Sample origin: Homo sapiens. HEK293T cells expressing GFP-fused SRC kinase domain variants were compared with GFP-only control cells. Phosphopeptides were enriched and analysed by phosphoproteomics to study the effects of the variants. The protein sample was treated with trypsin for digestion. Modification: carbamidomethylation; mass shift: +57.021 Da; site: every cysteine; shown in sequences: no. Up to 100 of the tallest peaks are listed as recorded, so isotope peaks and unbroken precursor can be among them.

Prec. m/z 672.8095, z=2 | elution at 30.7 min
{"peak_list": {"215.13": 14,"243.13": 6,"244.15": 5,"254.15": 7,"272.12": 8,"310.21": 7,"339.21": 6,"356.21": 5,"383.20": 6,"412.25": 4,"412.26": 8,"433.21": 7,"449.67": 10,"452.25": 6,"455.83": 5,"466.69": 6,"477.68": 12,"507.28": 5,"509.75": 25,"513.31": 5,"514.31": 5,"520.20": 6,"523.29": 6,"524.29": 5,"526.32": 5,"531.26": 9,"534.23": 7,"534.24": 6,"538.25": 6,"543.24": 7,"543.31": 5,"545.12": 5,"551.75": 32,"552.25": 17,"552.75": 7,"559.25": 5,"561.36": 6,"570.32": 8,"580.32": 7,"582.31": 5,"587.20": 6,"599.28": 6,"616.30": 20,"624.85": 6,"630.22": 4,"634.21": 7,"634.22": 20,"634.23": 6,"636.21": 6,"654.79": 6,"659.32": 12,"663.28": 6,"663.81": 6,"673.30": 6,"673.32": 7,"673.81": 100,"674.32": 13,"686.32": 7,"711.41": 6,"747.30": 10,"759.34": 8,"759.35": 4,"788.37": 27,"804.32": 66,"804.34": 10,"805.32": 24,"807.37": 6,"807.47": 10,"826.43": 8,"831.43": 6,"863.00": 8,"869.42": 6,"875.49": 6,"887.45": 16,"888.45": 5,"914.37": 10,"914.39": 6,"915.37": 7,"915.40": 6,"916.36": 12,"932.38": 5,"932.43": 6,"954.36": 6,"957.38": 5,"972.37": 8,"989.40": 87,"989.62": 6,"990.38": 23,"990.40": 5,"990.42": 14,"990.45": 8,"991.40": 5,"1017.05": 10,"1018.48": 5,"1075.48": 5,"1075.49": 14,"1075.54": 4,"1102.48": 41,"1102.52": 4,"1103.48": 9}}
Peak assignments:
* 634.22 = y(4)
* 747.30 = y(5) +I
* 804.32 = y(6) +G
* 932.38 = y(7) +Q
* 466.69 = y(7) 2+
* 989.40 = y(8) +G
* 1102.48 = y(9) +L
* 551.75 = y(9) 2+
* 243.13 = b(2) +EL
* 356.21 = b(3) +L
* 711.41 = b(7)
* 826.43 = b(8) +D
* 914.37 = y(7)-H2O
* 972.37 = y(8)-NH3
* 543.24 = y(9)-NH3 2+
* 599.28 = y(10)-H2O 2+
* 523.29 = b(5)-H2O
* 580.32 = b(6)-H2O
* 663.81 = parent-H2O 2+
* 412.25 = int(LLGQ)
* 552.25 = y(9) 2+ isotope
* 552.75 = y(9) 2+ 2nd isotope
* 805.32 = y(6) isotope
* 915.37 = y(7)-H2O isotope
* 990.40 = y(8) isotope
* 991.40 = y(8) 2nd isotope
* 1103.48 = y(9) isotope
Candidate peptides:
1. ELLGQGIDY(+79.97)EK	0.99
Mods: phosphorylation on Y9; Formula: C56H90N13O23P; Precursor mass error: +2.6 ppm; Explained intensity: 38%; Bond coverage: 7 of 10; Protein: COMM domain-containing protein 4 (COMMD4, Q9H0A8); Residues: 40-50; Observed mass: 1343.604 Da; Order taken from the database: E1-L2, Y9-K11